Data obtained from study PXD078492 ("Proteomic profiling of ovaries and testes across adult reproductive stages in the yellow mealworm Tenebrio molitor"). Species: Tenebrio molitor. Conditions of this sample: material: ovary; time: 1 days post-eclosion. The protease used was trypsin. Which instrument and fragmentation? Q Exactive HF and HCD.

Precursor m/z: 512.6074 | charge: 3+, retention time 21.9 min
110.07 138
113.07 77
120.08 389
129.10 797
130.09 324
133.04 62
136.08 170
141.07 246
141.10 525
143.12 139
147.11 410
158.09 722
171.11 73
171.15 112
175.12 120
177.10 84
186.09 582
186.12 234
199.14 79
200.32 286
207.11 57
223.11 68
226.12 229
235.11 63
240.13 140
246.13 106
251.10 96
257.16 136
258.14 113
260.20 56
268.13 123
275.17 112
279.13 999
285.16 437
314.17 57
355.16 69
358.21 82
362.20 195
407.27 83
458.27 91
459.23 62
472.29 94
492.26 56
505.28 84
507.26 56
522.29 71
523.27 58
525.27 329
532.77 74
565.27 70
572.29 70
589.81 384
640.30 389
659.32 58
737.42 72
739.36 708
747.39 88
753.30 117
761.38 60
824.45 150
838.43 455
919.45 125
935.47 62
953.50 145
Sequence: (+57.02)-KATPQESSKDFLK (prob. 80%) / K(+57.02)ATPQESSKDFLK (prob. 5%)
Too few site-determining ions to place the modification firmly.
Species: Tenebrio molitor
Peak assignments (first sequence): b2-H2O++ at 120.08, y1-H2O at 129.10, y1-NH3 at 130.09, y1 at 147.11, b1 at 186.12, b2-NH3 at 240.13, b2 at 257.16, y2 at 260.20, PQE internal at 355.16, b3 at 358.21, y3 at 407.27, y4 at 522.29, y9-NH3++ at 532.77, b10++ at 565.27, y10++ at 589.81, y6 at 737.42, y7 at 824.45, y8 at 953.50